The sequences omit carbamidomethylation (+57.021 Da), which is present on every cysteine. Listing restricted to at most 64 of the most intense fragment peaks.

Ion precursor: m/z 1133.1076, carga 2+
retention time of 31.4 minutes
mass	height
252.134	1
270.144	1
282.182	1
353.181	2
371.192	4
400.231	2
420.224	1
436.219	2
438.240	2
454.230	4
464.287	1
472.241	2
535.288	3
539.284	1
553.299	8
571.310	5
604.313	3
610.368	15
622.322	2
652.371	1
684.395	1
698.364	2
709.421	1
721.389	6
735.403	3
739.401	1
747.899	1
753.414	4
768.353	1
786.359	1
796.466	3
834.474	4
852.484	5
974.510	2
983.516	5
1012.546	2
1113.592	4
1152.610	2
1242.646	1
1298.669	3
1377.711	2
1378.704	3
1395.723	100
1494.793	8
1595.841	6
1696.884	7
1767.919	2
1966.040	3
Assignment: LSVPTATTVPGQTSESVPIRPQ (confidence 99%)
Chemical formula: C98H165N27O34
Calculated mass: 2264.2012 Da
Precursor error: -0.3 ppm
Bonds covered: 12 of 21
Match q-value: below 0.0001
Species: Ferrimicrobium acidiphilum
Cleavage: one end was not made by the enzyme
Fragment assignments: {"252.134": "internal PTA-H2O", "270.144": "internal PTA", "282.182": "b3-H2O", "371.192": "internal PTAT", "400.231": "y3", "472.241": "internal PTATT", "571.310": "internal PTATTV", "610.368": "y5", "652.371": "b7-H2O", "698.364": "y13++", "747.899": "y14++", "753.414": "b8-H2O", "796.466": "y7", "852.484": "b9-H2O", "974.510": "y19-H2O++", "983.516": "y19++", "1012.546": "y9", "1113.592": "y10", "1298.669": "y12", "1377.711": "y13-H2O", "1378.704": "y13-NH3", "1395.723": "y13", "1494.793": "y14", "1595.841": "y15", "1696.884": "y16", "1767.919": "y17", "1966.040": "y19"}

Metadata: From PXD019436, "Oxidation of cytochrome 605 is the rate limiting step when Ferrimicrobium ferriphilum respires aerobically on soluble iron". Origin (species): Ferrimicrobium acidiphilum DSM 19497. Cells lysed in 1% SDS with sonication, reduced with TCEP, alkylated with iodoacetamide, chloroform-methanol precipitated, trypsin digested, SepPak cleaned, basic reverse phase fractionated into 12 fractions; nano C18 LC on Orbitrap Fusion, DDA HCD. Conditions of this sample: strain: DSM 19497; material: cells. enzyme=trypsin. Instrument and fragmentation method: Orbitrap Fusion, HCD.